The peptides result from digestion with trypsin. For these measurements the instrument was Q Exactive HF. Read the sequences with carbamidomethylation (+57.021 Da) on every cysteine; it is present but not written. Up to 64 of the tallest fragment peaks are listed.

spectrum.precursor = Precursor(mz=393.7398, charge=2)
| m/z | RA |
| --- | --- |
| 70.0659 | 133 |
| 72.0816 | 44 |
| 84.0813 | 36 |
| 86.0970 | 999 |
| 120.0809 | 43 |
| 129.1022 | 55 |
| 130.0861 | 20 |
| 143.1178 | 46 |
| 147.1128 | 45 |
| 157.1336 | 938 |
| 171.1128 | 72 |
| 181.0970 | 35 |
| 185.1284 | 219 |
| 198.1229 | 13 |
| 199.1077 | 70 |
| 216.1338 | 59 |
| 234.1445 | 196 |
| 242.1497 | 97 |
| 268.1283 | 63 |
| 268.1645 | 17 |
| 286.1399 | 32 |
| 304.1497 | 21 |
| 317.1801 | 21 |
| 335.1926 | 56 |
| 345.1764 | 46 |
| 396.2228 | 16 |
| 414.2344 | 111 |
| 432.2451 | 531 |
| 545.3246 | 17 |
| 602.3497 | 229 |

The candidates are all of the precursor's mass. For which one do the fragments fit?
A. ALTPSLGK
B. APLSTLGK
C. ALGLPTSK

The answer is C. Ion types: b and y; matched: 3 for A, 1 for B and 8 for C.

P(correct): 0.99
Matched peaks: immonium L/I = 86.10; a2 = 157.13; y4 = 432.25; y6 = 602.35; b2 = 185.13; y2 = 234.14; immonium P = 70.07; y4-H2O = 414.23; b3 = 242.15; internal LG = 171.11; internal PT = 199.11; internal PTS-H2O = 268.13; y2-H2O = 216.13; y3 = 335.19; y1-H2O = 129.10; internal LG-CO = 143.12; y1 = 147.11; immonium K-NH3 = 84.08; internal PT-H2O = 181.10; internal PTS = 286.14; y3-H2O = 317.18; y1-NH3 = 130.09; y5 = 545.32; internal GLP = 268.16